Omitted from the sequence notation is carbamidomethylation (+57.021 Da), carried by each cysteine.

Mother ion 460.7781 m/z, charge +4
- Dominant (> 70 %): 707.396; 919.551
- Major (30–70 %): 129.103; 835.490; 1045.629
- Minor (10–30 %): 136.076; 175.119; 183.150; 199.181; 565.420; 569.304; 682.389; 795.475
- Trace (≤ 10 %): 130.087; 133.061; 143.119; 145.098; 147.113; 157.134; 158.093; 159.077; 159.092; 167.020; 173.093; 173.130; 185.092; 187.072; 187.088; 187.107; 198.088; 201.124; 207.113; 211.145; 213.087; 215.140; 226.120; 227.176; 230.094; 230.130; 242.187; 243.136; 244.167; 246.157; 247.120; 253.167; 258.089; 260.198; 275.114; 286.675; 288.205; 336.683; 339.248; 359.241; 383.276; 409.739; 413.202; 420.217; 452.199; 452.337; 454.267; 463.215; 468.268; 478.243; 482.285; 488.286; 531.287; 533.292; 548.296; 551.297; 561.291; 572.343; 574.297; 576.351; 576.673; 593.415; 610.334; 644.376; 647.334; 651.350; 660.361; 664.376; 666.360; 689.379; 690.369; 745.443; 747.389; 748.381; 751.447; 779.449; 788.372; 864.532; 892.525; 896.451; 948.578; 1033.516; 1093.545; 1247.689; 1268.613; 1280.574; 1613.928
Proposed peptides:
- IIRPISDPIKPQGHIR 99%
PTMs: none; Calculated monoisotopic mass: 1839.0843 Da; Bonds covered: 11 of 15; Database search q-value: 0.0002; Source protein: dihydroxy-acid dehydratase (SMACR_02039, A0A8S8ZSF6); Residues: 420-435; Taxon: Sordaria macrospora; Residues whose order the peaks leave open: S6-D7, P11-Q12, G13-H14
Peak labels:
* 175.119 = y1
* 288.205 = y2
* 482.285 = y4
* 707.396 = y6
* 835.490 = y7
* 948.578 = y8
* 1045.629 = y9
* 1247.689 = y11
* 454.267 = y12^3+
* 1613.928 = y14
* 227.176 = b2
* 383.276 = b3
* 593.415 = b5
* 795.475 = b7
* 892.525 = b8
* 158.093 = y1-NH3
* 690.369 = y6-NH3
* 409.739 = y7-NH3^2+
* 199.181 = a2
* 565.420 = a5
* 864.532 = a8
* 173.130 = internal-IS-CO
* 183.150 = internal-PI-CO
* 185.092 = internal-DP-CO
* 201.124 = internal-IS
* 211.145 = internal-PI
* 213.087 = internal-DP
* 226.120 = internal-PQ
* 242.187 = internal-IK
* 413.202 = internal-PISD

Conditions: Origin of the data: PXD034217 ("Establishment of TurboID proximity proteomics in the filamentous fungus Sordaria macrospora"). The sample analysed here came from Sordaria macrospora. The sample: material: mycelium; medium: Sordaria Westergaard's medium with 50 nM biotin and 40 mg/L arginine; time: 4 days growth; treatment: biotin boost 10 µM, 30 min; extract: biotin affinity purification (Strep-Tactin). Digestion of the proteins employed trypsin. Recorded on Q Exactive HF. Fragment peaks have been charge-reduced to 1+ wherever their charge could be determined.